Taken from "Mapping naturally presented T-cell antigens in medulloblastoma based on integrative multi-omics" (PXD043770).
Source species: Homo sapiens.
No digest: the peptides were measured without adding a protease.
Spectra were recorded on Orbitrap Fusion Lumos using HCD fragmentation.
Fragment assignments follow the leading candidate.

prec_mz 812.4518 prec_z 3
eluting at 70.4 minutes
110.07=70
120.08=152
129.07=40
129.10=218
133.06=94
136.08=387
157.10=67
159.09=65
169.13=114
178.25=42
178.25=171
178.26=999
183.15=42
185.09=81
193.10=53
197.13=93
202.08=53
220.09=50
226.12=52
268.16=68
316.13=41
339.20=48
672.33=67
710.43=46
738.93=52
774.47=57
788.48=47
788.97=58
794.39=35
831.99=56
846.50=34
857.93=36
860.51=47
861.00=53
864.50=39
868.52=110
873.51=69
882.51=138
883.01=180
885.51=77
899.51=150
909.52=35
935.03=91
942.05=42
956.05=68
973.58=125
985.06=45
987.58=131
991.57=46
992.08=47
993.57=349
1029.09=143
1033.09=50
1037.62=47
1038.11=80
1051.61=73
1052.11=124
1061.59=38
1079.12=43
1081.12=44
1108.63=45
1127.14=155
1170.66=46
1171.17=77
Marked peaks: {"883.01": "b_17^2 isotope", "882.51": "b_17^2", "987.58": "b_19^2", "1052.11": "b_20^2 isotope", "133.06": "y_1", "1051.61": "b_20^2", "873.51": "b_17-H2O^2", "672.33": "y_7", "831.99": "b_16^2", "202.08": "y_2-H2O", "738.93": "b_14^2", "220.09": "y_2", "788.48": "b_15^2", "710.43": "b_13^2", "1108.63": "b_22^2", "316.13": "y_4-H2O"}
Top hit: LAGRDLSRLPQLVGVSTPLQGGSN (prob. 0.90)
Molecular formula: C104H179N33O34
Share of listed intensity explained: 20%
Protein match: Beta-1,4-galactosyltransferase 1 (B4GALT1, P15291)
Species: Homo sapiens